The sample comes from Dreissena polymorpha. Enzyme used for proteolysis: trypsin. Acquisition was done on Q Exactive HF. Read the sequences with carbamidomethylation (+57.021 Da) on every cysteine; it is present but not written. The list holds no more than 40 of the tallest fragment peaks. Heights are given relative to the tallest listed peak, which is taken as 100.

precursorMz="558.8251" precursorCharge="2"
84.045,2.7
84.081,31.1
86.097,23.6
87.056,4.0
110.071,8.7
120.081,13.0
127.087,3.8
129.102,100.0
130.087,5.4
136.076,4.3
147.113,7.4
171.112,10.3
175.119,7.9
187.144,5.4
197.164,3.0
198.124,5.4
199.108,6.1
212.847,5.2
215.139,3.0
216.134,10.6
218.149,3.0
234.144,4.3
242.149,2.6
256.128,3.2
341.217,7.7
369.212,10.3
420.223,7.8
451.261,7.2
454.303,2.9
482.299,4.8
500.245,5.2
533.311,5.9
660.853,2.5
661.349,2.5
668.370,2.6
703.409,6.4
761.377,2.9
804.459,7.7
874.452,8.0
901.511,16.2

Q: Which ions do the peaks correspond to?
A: 84.081 is Imm-K-NH3; 86.097 is Imm-L/I; 129.102 is y1-H2O; 130.087 is y1-NH3; 147.113 is y1; 198.124 is b2-H2O; 199.108 is b2-NH3; 216.134 is b2; 234.144 is y2; 256.128 is int PTG; 369.212 is int PTGI; 420.223 is y3; 451.261 is y8²⁺; 482.299 is int PTGII; 533.311 is y4; 668.370 is int PTGIIW; 703.409 is y6; 804.459 is y7; 901.511 is y8

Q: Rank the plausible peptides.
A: {"SKPTGIIWSK": "confident"}